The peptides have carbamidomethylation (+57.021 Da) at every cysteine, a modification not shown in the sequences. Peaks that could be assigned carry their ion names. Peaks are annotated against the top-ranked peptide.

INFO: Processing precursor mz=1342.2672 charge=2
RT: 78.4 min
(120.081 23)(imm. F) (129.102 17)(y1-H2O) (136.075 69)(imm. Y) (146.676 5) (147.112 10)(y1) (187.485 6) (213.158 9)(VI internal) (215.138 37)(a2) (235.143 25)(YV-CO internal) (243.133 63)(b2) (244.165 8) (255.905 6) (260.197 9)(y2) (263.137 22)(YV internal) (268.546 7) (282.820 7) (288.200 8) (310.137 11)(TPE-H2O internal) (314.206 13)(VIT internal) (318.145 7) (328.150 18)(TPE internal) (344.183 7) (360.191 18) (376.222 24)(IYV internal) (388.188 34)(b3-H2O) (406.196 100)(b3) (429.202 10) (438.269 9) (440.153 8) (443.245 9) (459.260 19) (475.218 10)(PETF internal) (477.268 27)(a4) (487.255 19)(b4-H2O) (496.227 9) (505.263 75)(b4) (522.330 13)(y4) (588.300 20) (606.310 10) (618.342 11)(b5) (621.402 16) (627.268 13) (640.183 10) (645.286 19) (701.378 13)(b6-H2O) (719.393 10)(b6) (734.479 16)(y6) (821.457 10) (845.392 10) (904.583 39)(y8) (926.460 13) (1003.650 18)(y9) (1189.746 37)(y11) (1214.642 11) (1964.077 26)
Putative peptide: EIYVITPETFSTISVVGLIVYVIK (99%)
Modifications: none
Molecular formula: C129H207N25O36
Monoisotopic mass: 2682.5136 Da
Share of listed intensity explained: 72%
Backbone bonds with an ion: 12 of 23
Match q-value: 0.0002
Measured neutral mass: 2682.520 Da
Order taken from the database: E1-I2, P7-I13, S14-V15, G17-L18, I19-V20, Y21-V22

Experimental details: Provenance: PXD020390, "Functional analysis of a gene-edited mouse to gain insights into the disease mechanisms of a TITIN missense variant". This sample is of Mus musculus origin. Sample details: material: heart. Proteolysis was carried out with trypsin. Instrument for these spectra: Q Exactive.